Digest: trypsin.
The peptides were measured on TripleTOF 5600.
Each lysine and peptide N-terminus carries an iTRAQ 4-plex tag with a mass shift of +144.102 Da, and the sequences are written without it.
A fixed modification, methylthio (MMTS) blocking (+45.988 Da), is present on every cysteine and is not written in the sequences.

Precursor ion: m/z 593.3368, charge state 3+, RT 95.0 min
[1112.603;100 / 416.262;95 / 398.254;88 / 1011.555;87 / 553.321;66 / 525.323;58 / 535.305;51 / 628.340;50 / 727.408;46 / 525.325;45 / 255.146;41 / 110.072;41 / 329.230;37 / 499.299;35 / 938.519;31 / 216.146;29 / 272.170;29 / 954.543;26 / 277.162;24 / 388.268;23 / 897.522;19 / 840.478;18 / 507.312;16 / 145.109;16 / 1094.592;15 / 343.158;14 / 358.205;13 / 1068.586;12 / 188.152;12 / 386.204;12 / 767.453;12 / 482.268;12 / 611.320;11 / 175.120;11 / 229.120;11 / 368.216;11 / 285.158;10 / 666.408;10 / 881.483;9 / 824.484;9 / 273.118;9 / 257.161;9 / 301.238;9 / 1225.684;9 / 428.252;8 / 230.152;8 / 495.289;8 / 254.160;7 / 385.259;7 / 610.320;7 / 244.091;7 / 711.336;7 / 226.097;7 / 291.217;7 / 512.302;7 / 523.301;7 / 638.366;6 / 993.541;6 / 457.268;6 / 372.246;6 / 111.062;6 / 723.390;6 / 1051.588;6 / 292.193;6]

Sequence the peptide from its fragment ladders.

The precursor, m/z 593.3368 with charge state 3+, has neutral mass 1776.989 Da.

The y ions, taken from the C-terminus, build up from water plus a proton (19.018):
y1 175.120: +156.102 = R
y2 272.170: +97.050 = P
y3 385.259: +113.089 = L/I
y4 499.299: +114.040 = N
y5 628.340: +129.041 = E
y6 727.408: +99.068 = V
y7 840.478: +113.070 = L/I
y? 1011.555: +171.077 = a gap consistent with G + N
y? 1112.603: +101.048 = T
y? 1225.684: +113.081 = L/I
From the end of the y ladder to the whole peptide (MH+): 552.31 = an unresolved gap

Series: b; read from: N-terminus; start: a proton (1.007):
b1 216.146: +215.139 = A with the terminal +144.10
b2 329.230: +113.084 = L/I
b3 416.262: +87.032 = S
b4 553.321: +137.059 = H
b5 666.408: +113.087 = L/I
b6 767.453: +101.045 = T
b7 824.484: +57.031 = G
b? 938.519: +114.035 = a mass that would fit N, or G + G
b? 1051.588: +113.069 = L/I

Combined: ALSHLTG<gap 114.035>LVENLPR. These steps give only the mass of each gap. Read L as L or I.

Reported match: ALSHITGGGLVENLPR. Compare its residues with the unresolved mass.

Gap 114.035 -> GG (114.043)
The peptide's calculated mass is 1776.997 Da.

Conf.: 99%
Annotated peaks: {"Imm-H": 110.072, "tag ion": 145.109, "y1": 175.120, "a1": 188.152, "b1": 216.146, "int. EN": 244.091, "y2-18": 254.160, "y2-17": 255.146, "y2": 272.170, "int. TGGG": 273.118, "b4^2": 277.162, "int. GGGL": 285.158, "a2": 301.238, "b2": 329.230, "int. VEN": 343.158, "y3": 385.259, "a3": 388.268, "b3-18": 398.254, "b3": 416.262, "y4-17": 482.268, "y4": 499.299, "a4": 525.325, "b4-18": 535.305, "b4": 553.321, "y5-18": 610.320, "y5-17": 611.320, "y5": 628.340, "b5": 666.408, "y6": 727.408, "b6": 767.453, "b7": 824.484, "y7": 840.478, "b8": 881.483, "y8": 897.522, "b9": 938.519, "y9": 954.543, "y10-18": 993.541, "y10": 1011.555, "b10": 1051.588, "y11-18": 1094.592, "y11": 1112.603, "y12": 1225.684}